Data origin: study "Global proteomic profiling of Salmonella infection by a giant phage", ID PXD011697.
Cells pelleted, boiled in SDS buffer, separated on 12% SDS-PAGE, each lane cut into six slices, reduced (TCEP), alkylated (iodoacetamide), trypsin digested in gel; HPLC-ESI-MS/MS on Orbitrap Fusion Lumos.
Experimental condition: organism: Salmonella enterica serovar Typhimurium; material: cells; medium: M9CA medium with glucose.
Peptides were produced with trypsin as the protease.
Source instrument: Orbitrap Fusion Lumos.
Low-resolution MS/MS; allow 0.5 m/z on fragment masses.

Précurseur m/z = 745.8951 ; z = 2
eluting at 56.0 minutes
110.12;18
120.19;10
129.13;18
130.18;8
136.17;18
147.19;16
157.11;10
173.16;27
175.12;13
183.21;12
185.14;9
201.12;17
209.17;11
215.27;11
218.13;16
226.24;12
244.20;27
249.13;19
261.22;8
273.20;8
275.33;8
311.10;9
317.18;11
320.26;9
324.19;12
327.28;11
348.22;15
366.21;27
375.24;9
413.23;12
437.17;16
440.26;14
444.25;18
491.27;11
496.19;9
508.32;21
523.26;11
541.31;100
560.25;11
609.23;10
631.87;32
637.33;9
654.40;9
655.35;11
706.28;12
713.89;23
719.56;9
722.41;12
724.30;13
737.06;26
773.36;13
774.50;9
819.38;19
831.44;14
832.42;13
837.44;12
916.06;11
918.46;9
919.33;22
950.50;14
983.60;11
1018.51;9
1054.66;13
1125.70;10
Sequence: EVHAAESLLPPEAK (confidence 0.99)
Backbone bonds with an ion: 11 of 13 | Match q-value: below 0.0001 | Residues whose order the peaks leave open: E1-V2, P11-E12
Fragment ions: 147.19 y1 +K; 218.13 y2 +A; 444.25 y4 +PE; 541.31 y5 +P; 654.40 y6 +L; 983.60 y9 +ESL; 1054.66 y10 +A; 1125.70 y11 +A; 631.87 y12 2+ +H; 366.21 b3 +EVH; 437.17 b4 +A; 508.32 b5 +A; 637.33 b6 +E; 724.30 b7 +S; 837.44 b8 +L; 950.50 b9 +L; 129.13 y1-H2O; 523.26 y5-H2O; 348.22 b3-H2O; 706.28 b7-H2O; 819.38 b8-H2O; 609.23 a6; 201.12 a2 or y2-NH3; 737.06 p-H2O 2+; 110.12 H immonium